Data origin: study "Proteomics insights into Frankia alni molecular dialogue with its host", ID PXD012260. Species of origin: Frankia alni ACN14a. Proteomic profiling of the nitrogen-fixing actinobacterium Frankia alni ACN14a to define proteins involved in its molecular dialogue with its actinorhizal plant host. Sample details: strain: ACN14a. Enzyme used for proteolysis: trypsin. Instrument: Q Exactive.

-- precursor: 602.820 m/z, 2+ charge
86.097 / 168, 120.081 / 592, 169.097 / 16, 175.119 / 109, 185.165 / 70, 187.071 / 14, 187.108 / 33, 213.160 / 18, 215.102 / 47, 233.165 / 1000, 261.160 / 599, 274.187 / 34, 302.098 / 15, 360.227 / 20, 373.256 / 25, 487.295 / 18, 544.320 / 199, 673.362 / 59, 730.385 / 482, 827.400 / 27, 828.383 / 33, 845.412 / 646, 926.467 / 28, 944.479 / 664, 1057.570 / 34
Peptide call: FLVDGEGNVVR
Match confidence: almost certain
PTMs: none; Calculated mass: 1203.6248 Da; Explained intensity: 100%; Bonds covered: 10 of 10; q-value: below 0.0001; From protein: Glutathione peroxidase (btuE, Q0RPU4); Neutral mass: 1203.625 Da
Matched peaks: immonium L/I (86.097); immonium F (120.081); y1 (175.119); int(LV-CO) (185.165); int(GE) (187.071); int(VD-CO) (187.108); int(LV) (213.160); int(VD) (215.102); a2 (233.165); b2 (261.160); y2 (274.187); int(DGE) (302.098); b3 (360.227); y3 (373.256); y4 (487.295); y5 (544.320); y6 (673.362); y7 (730.385); y8-H2O (827.400); y8-NH3 (828.383); y8 (845.412); y9-H2O (926.467); y9 (944.479); y10 (1057.570)